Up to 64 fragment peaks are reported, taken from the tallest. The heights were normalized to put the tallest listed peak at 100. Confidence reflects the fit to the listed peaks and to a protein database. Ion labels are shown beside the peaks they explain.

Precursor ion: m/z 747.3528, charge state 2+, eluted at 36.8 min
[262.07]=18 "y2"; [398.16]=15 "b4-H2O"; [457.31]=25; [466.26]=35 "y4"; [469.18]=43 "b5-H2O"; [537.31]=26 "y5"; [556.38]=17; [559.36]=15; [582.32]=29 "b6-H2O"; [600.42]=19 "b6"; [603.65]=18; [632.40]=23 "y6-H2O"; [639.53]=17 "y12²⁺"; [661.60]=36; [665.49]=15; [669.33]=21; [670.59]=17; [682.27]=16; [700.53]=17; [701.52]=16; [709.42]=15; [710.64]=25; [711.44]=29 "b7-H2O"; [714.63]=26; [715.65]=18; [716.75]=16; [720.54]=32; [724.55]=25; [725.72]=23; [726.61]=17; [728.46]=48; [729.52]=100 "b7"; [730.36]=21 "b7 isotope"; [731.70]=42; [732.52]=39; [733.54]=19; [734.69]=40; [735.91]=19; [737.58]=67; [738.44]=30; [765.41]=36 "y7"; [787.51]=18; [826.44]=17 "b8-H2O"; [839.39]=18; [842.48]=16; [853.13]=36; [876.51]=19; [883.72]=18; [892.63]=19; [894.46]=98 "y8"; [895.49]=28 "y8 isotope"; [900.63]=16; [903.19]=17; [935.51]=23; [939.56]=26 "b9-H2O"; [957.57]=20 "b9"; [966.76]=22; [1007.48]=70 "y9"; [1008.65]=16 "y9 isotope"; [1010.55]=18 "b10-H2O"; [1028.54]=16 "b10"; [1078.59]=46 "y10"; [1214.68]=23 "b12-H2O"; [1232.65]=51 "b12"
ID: ESAQAIEDLAGFKD 0.90
Modified residues: none; Formula: C64H100N16O25; Theoretical neutral mass: 1492.7046 Da; Mass error: -9.0 ppm; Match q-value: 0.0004; From protein: Proliferation marker protein Ki-67 (MKI67, P46013); Location: 2792-2805; Protein's organism: Homo sapiens; Observed mass: 1492.691 Da; Order not shown by the fragments: E1-S2, A3-Q4, D8-L9, G11-F12, K13-D14

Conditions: The biological source of the sample is Homo sapiens. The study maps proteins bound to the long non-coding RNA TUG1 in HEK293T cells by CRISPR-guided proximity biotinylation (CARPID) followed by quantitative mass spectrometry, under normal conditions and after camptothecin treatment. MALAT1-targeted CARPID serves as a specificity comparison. Recorded for this sample: strain: HEK293T; material: cells; treatment: bait: MALAT1-targeting guide RNA; method: CARPID proximity labelling, LC-MS/MS. Proteins were subjected to digestion with trypsin. Fragment m/z values are accurate only to about 0.5.